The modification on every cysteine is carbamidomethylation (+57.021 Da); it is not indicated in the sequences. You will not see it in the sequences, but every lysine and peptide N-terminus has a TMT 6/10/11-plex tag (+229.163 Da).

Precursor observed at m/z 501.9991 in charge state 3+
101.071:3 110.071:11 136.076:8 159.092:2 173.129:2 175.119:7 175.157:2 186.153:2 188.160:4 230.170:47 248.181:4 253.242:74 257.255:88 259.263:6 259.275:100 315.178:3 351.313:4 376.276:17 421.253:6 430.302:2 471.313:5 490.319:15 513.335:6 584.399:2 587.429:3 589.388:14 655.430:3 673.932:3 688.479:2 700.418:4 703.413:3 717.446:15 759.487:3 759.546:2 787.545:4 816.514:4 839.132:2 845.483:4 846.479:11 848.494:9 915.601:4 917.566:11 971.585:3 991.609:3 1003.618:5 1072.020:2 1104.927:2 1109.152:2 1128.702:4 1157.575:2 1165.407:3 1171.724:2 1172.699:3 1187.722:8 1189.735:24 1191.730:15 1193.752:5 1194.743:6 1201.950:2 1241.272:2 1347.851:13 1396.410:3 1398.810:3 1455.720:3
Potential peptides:
- KTVQVNK, probability 0.99
PTMs: only the fixed ones
Calculated mass: 1502.9753 Da
Matched intensity: 23%
Backbone bonds with an ion: 6 of 6
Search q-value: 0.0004
Taxon: Mytilus galloprovincialis
Order taken from the database: none
Matched peaks:
| m/z | ion |
|---|---|
| 376.276 | y(1) |
| 490.319 | y(2) |
| 589.388 | y(3) |
| 717.446 | y(4) |
| 816.514 | y(5) |
| 917.566 | y(6) |
| 587.429 | b(1) |
| 688.479 | b(2) |
| 787.545 | b(3) |
| 915.601 | b(4) |
| 700.418 | y(4)-NH3 |
| 759.546 | a(3) |
| 101.071 | immonium Q |
| 230.170 | intact tag |

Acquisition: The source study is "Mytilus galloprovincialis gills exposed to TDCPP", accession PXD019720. Sample origin: Mytilus galloprovincialis. Sample details: run type: fraction series; material: gills; mixed conditions: control, solvent control (acetone) and TDCPP 10 µg/L at 7 and 28 days; extract: high pH reversed-phase peptide fraction; fraction: fraction 7. Protein cleavage by trypsin. MS/MS acquired on LTQ Orbitrap Elite.